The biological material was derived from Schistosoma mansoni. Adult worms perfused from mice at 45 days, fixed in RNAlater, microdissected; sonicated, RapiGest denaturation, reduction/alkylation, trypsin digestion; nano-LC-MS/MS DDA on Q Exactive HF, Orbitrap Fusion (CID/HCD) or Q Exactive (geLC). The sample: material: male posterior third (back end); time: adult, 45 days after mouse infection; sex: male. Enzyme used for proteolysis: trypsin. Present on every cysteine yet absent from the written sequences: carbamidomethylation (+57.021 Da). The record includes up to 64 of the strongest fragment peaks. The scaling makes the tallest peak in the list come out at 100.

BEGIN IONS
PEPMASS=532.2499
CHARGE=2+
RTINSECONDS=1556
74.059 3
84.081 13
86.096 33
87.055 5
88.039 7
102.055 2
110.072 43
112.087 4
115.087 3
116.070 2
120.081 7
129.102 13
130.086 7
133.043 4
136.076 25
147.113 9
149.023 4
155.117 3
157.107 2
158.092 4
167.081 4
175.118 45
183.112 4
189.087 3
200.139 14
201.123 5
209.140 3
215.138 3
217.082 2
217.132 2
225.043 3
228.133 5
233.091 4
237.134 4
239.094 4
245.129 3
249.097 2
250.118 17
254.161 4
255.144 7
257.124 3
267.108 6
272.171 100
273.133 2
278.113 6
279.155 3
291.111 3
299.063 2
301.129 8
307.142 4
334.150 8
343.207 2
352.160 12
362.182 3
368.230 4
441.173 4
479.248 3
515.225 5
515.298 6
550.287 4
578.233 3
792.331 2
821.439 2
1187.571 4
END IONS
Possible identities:
* NYYHVDPR	confident
PTMs: none | Calculated monoisotopic mass: 1062.4883 Da | Error: -2.9 ppm | Share of listed intensity explained: 59% | Bonds covered: 5 of 7 | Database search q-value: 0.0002 | Protein: Beta-hexosaminidase (G4VHP9) | Organism: Schistosoma mansoni | Observed mass: 1062.485 Da | Order not shown by the fragments: N1-Y2, V5-D6
Assignments: {"y1": 175.118, "y2": 272.171, "b2": 278.113, "b3": 441.173, "b4": 578.233, "b6": 792.331, "y1-H2O": 157.107, "y1-NH3": 158.092, "y2-H2O": 254.161, "y2-NH3": 255.144, "a1": 87.055, "a2": 250.118, "internal-HV-CO": 209.140, "internal-HV": 237.134, "internal-YH-CO": 273.133, "internal-YH": 301.129, "internal-HVD": 352.160, "internal-YHVD": 515.225, "imm D": 88.039, "imm H": 110.072, "imm R-NH3": 112.087, "imm Y": 136.076}